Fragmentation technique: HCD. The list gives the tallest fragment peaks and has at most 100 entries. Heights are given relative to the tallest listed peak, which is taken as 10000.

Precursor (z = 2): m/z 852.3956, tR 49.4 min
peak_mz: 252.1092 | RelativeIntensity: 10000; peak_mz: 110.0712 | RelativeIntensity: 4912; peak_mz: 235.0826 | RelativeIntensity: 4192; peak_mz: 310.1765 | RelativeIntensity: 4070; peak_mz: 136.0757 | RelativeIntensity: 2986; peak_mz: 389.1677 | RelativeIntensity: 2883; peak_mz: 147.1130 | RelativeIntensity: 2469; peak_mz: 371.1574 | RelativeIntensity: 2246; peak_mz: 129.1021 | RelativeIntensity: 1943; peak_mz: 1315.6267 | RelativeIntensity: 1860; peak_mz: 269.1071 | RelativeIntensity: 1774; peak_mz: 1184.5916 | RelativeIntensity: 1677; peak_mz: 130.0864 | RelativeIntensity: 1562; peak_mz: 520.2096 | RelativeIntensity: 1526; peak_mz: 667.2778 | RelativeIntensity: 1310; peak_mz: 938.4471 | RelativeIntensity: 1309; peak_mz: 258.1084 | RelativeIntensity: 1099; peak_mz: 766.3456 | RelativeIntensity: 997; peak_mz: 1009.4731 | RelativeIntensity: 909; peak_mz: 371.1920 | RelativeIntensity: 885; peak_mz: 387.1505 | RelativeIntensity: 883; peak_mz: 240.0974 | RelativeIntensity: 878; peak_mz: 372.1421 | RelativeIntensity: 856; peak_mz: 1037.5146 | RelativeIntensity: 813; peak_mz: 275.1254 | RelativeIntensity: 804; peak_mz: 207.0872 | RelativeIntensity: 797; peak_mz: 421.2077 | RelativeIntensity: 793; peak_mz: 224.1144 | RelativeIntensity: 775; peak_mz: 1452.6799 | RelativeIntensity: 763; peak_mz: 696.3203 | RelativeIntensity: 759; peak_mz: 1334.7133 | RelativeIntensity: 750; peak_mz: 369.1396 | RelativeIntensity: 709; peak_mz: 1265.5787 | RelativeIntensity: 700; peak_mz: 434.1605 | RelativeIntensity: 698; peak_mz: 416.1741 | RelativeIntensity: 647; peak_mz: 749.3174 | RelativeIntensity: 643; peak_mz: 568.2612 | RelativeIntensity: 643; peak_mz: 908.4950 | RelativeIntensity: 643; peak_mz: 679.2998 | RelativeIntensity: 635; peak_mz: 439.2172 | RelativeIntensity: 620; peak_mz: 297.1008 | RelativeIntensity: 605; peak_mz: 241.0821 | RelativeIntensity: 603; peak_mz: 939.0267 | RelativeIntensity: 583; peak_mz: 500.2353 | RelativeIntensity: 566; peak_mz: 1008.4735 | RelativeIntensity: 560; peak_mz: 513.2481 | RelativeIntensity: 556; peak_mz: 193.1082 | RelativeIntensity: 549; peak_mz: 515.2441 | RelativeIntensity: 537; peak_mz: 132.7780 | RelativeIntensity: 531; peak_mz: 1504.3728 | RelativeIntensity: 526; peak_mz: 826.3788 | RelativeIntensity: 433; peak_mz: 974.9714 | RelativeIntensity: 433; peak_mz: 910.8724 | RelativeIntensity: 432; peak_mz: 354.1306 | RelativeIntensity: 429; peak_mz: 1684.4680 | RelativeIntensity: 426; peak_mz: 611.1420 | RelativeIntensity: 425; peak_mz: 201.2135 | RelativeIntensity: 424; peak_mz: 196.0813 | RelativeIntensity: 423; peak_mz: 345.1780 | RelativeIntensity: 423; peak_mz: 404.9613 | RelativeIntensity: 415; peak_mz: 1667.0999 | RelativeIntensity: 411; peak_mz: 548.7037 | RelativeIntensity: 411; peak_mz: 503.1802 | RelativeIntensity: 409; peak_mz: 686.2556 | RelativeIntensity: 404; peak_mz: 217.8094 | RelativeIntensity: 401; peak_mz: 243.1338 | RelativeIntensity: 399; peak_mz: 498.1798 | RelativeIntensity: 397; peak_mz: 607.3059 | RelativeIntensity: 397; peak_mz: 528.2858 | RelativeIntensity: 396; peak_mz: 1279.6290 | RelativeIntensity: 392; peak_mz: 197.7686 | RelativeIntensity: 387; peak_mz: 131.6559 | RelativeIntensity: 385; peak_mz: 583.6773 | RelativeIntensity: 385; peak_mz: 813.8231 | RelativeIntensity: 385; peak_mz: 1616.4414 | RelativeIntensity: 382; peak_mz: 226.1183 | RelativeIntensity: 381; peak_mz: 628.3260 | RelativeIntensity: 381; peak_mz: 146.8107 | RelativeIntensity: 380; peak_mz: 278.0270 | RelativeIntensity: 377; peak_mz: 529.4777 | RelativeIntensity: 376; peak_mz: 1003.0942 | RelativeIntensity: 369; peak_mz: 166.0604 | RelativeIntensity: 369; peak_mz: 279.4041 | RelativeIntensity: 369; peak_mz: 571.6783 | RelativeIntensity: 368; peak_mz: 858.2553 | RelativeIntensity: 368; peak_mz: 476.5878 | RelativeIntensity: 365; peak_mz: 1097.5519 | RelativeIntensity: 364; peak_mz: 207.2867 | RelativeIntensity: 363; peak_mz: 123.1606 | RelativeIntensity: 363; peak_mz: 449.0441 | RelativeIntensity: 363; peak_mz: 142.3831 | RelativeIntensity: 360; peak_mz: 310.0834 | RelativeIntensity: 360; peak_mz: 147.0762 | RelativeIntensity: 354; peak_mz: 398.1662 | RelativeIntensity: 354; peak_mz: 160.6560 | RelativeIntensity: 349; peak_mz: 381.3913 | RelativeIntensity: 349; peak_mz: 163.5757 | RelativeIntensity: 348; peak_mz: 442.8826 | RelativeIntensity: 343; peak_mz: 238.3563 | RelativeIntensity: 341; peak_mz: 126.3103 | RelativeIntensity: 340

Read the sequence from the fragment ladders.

The 2+ precursor at m/z 852.3956 corresponds to a neutral mass of 1702.777 Da.

Reading from the C-terminal end, the y series starts at water plus a proton (19.018):
y1 147.1130: +128.0952 = K
y2 310.1765: +163.0635 = Y
y3 439.2172: +129.0407 = E
y4 568.2612: +129.0440 = E
y5 696.3203: +128.0591 = Q
y7 938.4471: +242.1268 = a mass that would fit E + L/I, or K + N
y8 1037.5146: +99.0675 = V
y9 1184.5916: +147.0770 = F
y10 1315.6267: +131.0351 = M
y11 1452.6799: +137.0532 = H
How far from the last y ion to MH+? 251.10 = a mass that would fit H + N

b series, read from the N-terminus, starting from a proton (1.007):
b2 252.1092: +251.1019 = a mass that would fit H + N
b3 389.1677: +137.0585 = H
b4 520.2096: +131.0419 = M
b5 667.2778: +147.0682 = F
b6 766.3456: +99.0678 = V
b8 1008.4735: +242.1279 = a mass that would fit E + L/I, or K + N
b10 1265.5787: +257.1052 = a mass that would fit A + W, or E + Q
The last b ion falls 420.19 short of MH+ minus water, which corresponds to residues not identified by this step

Combined: <251.1019>HMFV<242.1279>QEEYK. These steps give only the mass of each gap.

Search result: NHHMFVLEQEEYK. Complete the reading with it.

251.1019: NH, 251.102 by calculation
242.1279: LE, 242.127 by calculation
Peptide mass: 1702.777 Da (calculated).

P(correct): 0.99
Peak assignments: b2 (252.1092), imm H (110.0712), b2-17 (235.0826), y2 (310.1765), imm Y (136.0757), b3 (389.1677), y1 (147.1130), b3-18 (371.1574), y1-18 (129.1021), y10 (1315.6267), internal HM (269.1071), y9 (1184.5916), y1-17 (130.0864), b4 (520.2096), b5 (667.2778), y7 (938.4471), internal EQ (258.1084), b6 (766.3456), internal LEQ (371.1920), internal EQE (387.1505), internal EQ-18 (240.0974), b3-17 (372.1421), y8 (1037.5146), internal HH (275.1254), y3-18 (421.2077), a2 (224.1144), y11 (1452.6799), y5 (696.3203), internal EQE-18 (369.1396), b10 (1265.5787), internal HMF (416.1741), b6-17 (749.3174), y4 (568.2612), y5-17 (679.2998), y3 (439.2172), internal LEQE (500.2353), b8 (1008.4735), internal HMFV (515.2441), b4-17 (503.1802), internal LE (243.1338)